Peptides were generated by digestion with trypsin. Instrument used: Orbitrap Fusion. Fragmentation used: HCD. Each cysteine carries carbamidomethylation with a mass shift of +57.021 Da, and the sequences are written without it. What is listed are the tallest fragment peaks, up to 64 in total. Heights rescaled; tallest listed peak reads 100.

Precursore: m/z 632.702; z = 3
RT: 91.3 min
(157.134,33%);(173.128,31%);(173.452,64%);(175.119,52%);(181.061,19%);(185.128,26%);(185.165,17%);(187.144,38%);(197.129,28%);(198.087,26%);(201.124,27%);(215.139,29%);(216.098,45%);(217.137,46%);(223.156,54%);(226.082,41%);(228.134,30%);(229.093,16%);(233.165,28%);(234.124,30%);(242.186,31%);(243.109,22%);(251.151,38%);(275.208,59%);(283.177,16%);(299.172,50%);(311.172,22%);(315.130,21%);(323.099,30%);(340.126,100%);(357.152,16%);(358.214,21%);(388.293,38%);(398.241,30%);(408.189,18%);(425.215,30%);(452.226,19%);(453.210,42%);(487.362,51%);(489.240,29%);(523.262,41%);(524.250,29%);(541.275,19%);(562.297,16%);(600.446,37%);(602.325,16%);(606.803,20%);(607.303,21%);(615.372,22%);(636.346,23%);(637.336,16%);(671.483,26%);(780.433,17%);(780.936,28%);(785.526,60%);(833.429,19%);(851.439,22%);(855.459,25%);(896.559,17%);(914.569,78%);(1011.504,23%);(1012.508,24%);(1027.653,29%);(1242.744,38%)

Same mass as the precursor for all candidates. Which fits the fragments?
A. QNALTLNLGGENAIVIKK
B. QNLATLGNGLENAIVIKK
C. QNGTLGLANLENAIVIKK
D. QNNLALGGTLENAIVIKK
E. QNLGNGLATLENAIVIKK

D: QNNLALGGTLENAIVIKK. Matching b and y ions: 8 for A, 9 for B, 9 for C, 12 for D and 9 for E.

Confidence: 0.99
Peak annotations: b3-NH3 = 340.13, y8 = 914.57, y7 = 785.53, y2 = 275.21, y4 = 487.36, internal NLA = 299.17, internal GGT = 216.10, b4-NH3 = 453.21, b5-H2O = 523.26, b2-NH3 = 226.08, internal TL-CO = 187.14, y12 = 1242.74, y3 = 388.29, y5 = 600.45, internal LA-CO = 157.13, internal IK = 242.19, internal NL = 228.13, internal NAIV = 398.24, y9 = 1027.65, b5-NH3 = 524.25, internal TL = 215.14, internal TL-H2O = 197.13, internal GGT-H2O = 198.09, internal LA = 185.13, y6 = 671.48, b6-H2O = 636.35, b9-H2O = 851.44, b2 = 243.11, internal ENA = 315.13, b4-H2O = 452.23, b5 = 541.28, y8-H2O = 896.56, b6-NH3 = 637.34, internal NN = 229.09, b3 = 357.15